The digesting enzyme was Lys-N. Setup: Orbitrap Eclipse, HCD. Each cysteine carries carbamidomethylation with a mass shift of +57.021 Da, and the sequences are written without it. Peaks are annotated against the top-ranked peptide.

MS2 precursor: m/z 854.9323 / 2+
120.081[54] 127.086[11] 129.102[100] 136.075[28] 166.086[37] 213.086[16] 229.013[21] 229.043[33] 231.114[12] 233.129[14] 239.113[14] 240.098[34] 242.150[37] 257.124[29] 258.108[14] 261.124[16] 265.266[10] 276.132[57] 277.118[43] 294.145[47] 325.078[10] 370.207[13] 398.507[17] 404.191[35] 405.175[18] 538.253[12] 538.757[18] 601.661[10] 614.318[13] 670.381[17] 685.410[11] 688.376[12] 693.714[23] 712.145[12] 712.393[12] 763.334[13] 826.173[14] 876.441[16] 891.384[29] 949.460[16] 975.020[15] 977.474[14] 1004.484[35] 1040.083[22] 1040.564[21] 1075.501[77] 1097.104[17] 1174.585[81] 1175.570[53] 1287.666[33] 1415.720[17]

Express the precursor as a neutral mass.
Subtract 1.00728 from the m/z and multiply the result by 2: 1707.850 Da.

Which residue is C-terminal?
F (phenylalanine).

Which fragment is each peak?
166.086 is y1 +F, 294.145 is y2 +Q, 763.334 is b6, 891.384 is b8 +GA, 1004.484 is b9 +L, 1075.501 is b10 +A, 538.253 is b10++, 1174.585 is b11 +V, 1287.666 is b12 +L, 1415.720 is b13 +Q, 276.132 is y2-H2O, 277.118 is y2-NH3, 404.191 is y3-H2O, 405.175 is y3-NH3, 688.376 is y6-NH3, 242.150 is int GAL, 370.207 is int LQQ, 120.081 is Imm-F

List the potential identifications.
- KEFNEDGALAVLQQF: 0.99

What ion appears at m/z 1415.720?
The peak at m/z 1415.720 belongs to b13, i.e. the first 13 residues (KEFNEDGALAVLQ), charge 1+.

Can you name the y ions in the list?
y1 and y2.

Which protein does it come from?
Heterogeneous nuclear ribonucleoprotein Q (SYNCRIP, O60506), residues 66 to 80.